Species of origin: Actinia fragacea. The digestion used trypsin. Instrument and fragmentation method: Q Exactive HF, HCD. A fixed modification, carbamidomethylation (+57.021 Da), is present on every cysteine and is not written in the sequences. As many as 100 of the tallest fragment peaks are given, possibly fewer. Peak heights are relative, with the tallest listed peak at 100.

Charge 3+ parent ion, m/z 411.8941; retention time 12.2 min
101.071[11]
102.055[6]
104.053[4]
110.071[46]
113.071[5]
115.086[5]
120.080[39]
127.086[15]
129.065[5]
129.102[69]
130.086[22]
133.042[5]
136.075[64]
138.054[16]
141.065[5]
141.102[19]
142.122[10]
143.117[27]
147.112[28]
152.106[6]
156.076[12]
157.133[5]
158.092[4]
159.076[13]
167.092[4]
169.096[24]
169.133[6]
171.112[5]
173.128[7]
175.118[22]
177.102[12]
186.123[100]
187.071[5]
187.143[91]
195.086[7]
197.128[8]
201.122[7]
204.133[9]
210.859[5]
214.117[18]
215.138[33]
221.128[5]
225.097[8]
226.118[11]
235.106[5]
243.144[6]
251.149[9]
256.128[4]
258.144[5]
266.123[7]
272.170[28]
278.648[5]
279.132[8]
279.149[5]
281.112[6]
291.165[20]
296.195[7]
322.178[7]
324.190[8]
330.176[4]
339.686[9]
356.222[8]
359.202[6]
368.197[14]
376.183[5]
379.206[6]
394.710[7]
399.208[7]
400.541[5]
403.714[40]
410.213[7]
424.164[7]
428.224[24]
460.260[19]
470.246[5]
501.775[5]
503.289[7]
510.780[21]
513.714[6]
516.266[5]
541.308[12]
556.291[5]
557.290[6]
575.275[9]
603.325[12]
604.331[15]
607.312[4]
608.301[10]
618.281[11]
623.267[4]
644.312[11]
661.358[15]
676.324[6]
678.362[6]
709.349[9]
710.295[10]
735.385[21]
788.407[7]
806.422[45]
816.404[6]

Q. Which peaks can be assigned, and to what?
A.
186.12 → a2
129.10 → y1-H2O
110.07 → imm(H)
806.42 → y8
403.71 → y8^2+
147.11 → y1
428.22 → y4
130.09 → y1-NH3
735.39 → y7
510.78 → y10^2+
291.17 → y3
460.26 → y9^2+
214.12 → b2
368.20 → y7^2+
541.31 → y5
204.13 → y2
339.69 → y6^2+
266.12 → int(AGH)
394.71 → y8-H2O^2+
788.41 → y8-H2O
410.21 → y4-H2O
379.21 → int(LAGH)
678.36 → y6
501.78 → y10-H2O^2+

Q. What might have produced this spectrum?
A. NVTLAGHLHSGK
Match confidence: confident

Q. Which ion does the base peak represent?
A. You are looking at a2 at m/z 186.123, which corresponds to the first 2 residues (NV), charge 1+, minus CO.